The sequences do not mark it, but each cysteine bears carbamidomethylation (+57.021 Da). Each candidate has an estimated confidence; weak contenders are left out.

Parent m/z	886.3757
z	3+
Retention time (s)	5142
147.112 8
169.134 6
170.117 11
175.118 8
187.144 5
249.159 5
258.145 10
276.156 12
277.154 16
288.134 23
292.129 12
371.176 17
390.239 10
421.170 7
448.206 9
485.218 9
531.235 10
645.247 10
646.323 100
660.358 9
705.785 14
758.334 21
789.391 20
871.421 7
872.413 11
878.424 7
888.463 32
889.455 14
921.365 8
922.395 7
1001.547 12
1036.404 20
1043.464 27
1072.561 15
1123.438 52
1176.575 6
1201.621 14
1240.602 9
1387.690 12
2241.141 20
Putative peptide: CPINCLLGDFGPW[Trp->Kynurenin]SDCDPCIEK (confidence 0.85); or none of these (confidence 0.15)
Formula: C112H169N29O38S4 | Calculated monoisotopic mass: 2656.1066 Da | Mass error: -0.5 ppm | Share of listed intensity explained: 53% | Cleavages seen: 12 of 21 | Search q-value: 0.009
Interpreted peaks: 646.32 = y5, 1123.44 = y9, 1043.46 = b9, 288.13 = internal PW[Trp->Kynurenin], 758.33 = b6, 1036.40 = y8, 371.18 = b3, 705.79 = y11^2+, 276.16 = y2, 645.25 = b5, 258.15 = y2-18, 485.22 = b4, 147.11 = y1, 871.42 = b7

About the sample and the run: This one is from Homo sapiens. Recorded for this sample: material: laser-microdissected glomeruli (FFPE kidney biopsy); clinical group: dense deposit disease. Digested with trypsin.